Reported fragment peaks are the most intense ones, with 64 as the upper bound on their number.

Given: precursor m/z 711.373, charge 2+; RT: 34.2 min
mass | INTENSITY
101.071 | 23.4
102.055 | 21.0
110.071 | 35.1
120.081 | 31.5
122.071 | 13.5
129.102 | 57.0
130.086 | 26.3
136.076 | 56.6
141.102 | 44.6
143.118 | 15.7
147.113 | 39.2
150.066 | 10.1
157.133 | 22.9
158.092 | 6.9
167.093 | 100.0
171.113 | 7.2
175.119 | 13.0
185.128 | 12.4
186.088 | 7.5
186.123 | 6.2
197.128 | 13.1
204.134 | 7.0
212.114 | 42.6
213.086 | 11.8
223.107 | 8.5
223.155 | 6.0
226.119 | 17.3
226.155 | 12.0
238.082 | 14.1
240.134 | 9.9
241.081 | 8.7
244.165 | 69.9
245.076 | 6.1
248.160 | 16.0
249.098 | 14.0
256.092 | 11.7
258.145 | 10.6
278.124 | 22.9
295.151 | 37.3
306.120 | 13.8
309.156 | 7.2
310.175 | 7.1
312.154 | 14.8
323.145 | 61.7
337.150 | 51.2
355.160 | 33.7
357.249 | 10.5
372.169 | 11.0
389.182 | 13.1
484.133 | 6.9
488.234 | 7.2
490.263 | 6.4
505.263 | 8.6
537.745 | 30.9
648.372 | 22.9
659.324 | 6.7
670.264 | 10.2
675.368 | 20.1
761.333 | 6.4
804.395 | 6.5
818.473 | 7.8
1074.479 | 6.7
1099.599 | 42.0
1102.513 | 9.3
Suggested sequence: H(cam)QPDVIGLQETK (45%) or (cam)-HQPDVIGLQETK (20%)
The doubt is over which residue is modified.
Fragment ions (first sequence): 101.07 is Q immonium | 102.06 is E immonium | 110.07 is H immonium | 129.10 is y1-H2O | 130.09 is y1-NH3 | 147.11 is y1 | 167.09 is a1 | 248.16 is y2 | 295.15 is a2 | 306.12 is b2-NH3 | 312.15 is int(PDV) | 323.15 is b2 | 488.23 is y4-NH3 | 505.26 is y4 | 675.37 is y6 | 804.40 is b7 | 1099.60 is y10

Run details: organism=Escherichia coli. Digested with trypsin. Fragmentation: HCD; instrument: Q Exactive.